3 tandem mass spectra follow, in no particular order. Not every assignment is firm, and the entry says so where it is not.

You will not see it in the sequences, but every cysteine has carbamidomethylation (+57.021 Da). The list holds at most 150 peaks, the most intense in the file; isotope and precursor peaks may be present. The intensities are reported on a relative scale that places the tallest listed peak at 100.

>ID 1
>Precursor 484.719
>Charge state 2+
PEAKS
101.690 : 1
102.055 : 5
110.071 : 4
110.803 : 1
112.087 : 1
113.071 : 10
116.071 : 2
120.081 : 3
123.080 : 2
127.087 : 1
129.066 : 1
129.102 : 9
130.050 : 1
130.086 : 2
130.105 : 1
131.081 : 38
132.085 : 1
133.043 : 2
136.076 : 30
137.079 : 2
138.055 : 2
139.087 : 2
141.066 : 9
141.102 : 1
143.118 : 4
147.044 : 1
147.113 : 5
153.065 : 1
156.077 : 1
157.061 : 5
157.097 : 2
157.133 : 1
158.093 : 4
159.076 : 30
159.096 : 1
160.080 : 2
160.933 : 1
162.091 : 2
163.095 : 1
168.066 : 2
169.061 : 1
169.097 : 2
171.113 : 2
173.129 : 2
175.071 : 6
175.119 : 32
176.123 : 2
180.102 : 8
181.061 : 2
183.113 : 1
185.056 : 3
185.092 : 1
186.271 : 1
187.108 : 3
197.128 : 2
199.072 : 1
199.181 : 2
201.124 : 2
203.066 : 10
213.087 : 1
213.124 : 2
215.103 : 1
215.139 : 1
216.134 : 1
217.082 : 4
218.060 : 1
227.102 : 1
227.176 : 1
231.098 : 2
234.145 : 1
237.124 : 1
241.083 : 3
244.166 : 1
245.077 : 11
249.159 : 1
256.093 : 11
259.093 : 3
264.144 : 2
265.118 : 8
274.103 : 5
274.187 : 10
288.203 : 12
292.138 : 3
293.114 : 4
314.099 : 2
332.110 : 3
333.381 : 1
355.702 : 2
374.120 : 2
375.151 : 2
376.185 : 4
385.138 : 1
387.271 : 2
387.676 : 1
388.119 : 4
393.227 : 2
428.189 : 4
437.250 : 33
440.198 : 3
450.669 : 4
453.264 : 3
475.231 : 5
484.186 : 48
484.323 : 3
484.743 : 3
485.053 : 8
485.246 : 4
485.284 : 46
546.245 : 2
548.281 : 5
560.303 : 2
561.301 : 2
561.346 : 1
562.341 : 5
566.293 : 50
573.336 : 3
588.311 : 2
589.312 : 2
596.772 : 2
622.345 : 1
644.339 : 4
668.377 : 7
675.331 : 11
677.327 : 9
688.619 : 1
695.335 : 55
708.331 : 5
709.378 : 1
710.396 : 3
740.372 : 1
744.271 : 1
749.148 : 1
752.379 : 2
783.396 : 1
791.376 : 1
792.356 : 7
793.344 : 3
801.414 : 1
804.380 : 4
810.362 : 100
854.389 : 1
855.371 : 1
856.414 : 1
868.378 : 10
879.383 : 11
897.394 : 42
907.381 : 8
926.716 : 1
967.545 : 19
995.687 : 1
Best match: ASDEEYVR 0.99
Calculated monoisotopic mass: 967.4247 Da
Assigned peaks: 102.055 E immonium; 112.087 R-NH3 immonium; 131.081 a2; 132.085 a2 iso1; 136.076 Y immonium; 137.079 Y immonium iso1; 141.066 b2-H2O; 158.093 y1-NH3; 159.076 b2; 159.096 y1-NH3 iso1; 160.080 b2 iso1; 175.071 int. SD-CO; 175.119 y1; 176.123 y1 iso1; 185.056 int. SD-H2O; 203.066 int. SD; 217.082 int. DE-CO; 231.098 int. EE-CO; 241.083 int. EE-H2O; 245.077 int. DE; 256.093 b3-H2O; 259.093 int. EE; 265.118 int. EY-CO; 274.103 b3; 274.187 y2; 293.114 int. EY; 314.099 int. SDE-H2O; 332.110 int. SDE; 374.120 int. DEE; 385.138 b4-H2O; 437.250 y3; 440.198 y7-H2O++; 548.281 y4-H2O; 566.293 y4; 677.327 y5-H2O; 695.335 y5; 792.356 y6-H2O; 810.362 y6; 879.383 y7-H2O; 897.394 y7

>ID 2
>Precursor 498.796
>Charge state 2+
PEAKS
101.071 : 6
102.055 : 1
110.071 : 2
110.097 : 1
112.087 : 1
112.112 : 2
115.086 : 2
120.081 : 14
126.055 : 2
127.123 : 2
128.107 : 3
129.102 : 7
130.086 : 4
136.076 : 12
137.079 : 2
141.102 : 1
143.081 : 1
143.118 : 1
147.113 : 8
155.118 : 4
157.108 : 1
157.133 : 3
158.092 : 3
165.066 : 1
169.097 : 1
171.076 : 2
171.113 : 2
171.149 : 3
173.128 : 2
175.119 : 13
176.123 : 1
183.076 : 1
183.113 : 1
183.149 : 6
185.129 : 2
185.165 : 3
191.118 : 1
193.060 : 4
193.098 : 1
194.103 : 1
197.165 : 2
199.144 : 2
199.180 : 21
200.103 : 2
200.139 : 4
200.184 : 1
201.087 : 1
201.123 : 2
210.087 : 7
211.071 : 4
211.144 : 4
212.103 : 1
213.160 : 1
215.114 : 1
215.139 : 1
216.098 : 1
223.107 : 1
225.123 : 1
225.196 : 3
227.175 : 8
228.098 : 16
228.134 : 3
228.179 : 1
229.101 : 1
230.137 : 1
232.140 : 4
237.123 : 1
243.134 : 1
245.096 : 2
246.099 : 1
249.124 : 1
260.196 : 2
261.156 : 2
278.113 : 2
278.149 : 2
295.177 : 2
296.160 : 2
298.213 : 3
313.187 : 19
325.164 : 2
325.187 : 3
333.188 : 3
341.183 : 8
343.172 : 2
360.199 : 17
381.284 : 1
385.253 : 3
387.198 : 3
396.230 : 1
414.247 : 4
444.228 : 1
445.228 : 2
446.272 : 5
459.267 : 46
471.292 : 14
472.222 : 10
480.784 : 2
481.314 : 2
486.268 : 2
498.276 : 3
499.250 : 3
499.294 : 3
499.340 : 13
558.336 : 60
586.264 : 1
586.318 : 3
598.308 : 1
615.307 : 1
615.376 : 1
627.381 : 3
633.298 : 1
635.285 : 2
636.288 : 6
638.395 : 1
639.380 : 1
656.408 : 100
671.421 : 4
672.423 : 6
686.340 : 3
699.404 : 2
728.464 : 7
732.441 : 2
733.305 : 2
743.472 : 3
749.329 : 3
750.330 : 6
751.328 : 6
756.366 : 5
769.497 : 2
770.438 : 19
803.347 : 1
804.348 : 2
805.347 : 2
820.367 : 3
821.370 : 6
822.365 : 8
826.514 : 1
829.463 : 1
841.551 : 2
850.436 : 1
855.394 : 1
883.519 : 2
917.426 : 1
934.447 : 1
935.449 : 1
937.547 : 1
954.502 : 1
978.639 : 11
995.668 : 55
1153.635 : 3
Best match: [+42.0106]-QGIPLITGR 0.85
Calculated monoisotopic mass: 995.5764 Da
Assigned peaks: 101.071 Q immonium; 112.087 R-NH3 immonium; 143.081 a1; 157.108 y1-H2O; 158.092 y1-NH3; 171.076 b1; 175.119 y1; 176.123 y1 iso1; 200.103 a2; 210.087 b2-H2O; 211.071 b2-NH3; 215.114 y2-NH3; 228.098 b2; 229.101 b2 iso1; 232.140 y2; 313.187 a3; 333.188 y3; 341.183 b3; 385.253 y7++; 446.272 y4; 638.395 y6-H2O; 639.380 y6-NH3; 656.408 y6; 769.497 y7; 826.514 y8

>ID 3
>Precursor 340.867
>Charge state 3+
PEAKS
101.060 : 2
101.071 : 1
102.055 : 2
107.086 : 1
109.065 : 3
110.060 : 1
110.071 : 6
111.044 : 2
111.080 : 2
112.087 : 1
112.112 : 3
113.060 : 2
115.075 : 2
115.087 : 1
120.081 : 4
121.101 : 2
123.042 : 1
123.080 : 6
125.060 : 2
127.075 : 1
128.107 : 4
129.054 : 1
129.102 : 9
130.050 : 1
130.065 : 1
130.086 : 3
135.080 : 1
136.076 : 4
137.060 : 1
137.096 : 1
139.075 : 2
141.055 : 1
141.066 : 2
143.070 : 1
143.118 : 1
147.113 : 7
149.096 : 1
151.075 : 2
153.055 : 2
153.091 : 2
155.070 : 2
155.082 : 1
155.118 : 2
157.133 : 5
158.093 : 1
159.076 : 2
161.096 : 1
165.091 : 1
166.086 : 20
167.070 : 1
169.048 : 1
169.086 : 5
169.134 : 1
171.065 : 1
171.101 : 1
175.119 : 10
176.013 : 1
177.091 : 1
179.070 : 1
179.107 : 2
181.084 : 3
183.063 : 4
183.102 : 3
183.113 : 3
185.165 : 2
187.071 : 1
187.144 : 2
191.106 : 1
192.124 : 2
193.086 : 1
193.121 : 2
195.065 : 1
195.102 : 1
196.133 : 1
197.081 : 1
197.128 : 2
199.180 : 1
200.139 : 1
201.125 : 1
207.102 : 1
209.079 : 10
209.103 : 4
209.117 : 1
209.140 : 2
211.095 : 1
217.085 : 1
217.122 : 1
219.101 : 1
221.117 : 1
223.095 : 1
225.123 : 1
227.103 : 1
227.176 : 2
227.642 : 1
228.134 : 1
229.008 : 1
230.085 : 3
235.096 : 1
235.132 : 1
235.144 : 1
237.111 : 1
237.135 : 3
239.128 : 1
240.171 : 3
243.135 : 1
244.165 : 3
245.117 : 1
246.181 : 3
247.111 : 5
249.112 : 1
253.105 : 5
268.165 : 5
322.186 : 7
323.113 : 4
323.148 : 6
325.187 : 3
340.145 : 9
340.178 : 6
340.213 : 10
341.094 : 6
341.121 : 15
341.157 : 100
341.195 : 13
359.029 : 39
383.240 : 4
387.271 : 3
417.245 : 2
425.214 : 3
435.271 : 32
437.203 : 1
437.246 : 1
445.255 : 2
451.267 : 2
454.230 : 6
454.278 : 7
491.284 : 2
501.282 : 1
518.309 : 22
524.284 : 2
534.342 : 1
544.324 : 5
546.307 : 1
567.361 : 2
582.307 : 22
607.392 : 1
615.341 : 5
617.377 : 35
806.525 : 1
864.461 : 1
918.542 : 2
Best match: [+26.0157]-LQGEIAHVK 0.40
Assigned peaks: 101.071 Q immonium; 102.055 E immonium; 110.071 H immonium; 112.112 a1; 129.102 y1-H2O; 130.086 y1-NH3; 147.113 y1; 192.124 y3++; 227.642 y4++; 240.171 a2; 246.181 y2; 268.165 b2; 325.187 b3; 383.240 y3; 437.203 b4-NH3; 454.230 b4; 454.278 y4; 567.361 y5; 864.461 y8-NH3

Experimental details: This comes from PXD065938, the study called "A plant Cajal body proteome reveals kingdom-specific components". Origin (species): Nicotiana benthamiana. The proteins underwent trypsin digestion. Multiply charged fragments may be listed at their singly charged m/z, since the data were charge-deconvoluted.